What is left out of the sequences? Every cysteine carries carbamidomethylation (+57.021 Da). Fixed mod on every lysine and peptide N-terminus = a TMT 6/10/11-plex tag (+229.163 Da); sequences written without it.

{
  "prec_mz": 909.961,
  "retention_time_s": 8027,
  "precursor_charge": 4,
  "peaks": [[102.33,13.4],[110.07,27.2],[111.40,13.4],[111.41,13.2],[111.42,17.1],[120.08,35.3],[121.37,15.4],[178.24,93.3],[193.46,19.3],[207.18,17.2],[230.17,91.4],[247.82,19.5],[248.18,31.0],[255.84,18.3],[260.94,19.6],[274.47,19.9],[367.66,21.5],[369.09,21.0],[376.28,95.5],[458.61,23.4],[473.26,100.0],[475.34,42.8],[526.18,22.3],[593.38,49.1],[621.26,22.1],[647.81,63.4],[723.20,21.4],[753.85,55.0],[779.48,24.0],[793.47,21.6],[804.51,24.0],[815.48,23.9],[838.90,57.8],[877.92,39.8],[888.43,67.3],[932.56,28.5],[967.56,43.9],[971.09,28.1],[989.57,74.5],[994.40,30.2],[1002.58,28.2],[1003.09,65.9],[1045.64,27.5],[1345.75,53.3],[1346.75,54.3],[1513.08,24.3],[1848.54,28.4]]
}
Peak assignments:
110.07,imm H
230.17,intact tag
376.28,y1
475.34,y2
647.81,b11^2
753.85,b13^2
804.51,y5
838.90,b15^2
888.43,b16^2
932.56,y6
1045.64,y7
Leading candidate: APDAGGCLHADPDLGVLCPTGCQLQDTLVK
Confidence in the match: probable, 90%
Modified residues: only the fixed ones | Backbone bonds with an ion: 9 of 29 | Stretches of unproven order: A1-D11, P12-D13, L14-G15, L17-Q23, D26-L28

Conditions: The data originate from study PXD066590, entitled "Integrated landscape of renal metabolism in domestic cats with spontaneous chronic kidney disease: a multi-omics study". The sample is from Felis catus. Recorded for this sample: material: kidney medulla. Peptides were produced with trypsin as the protease. What were the spectra measured on? Orbitrap Fusion Lumos.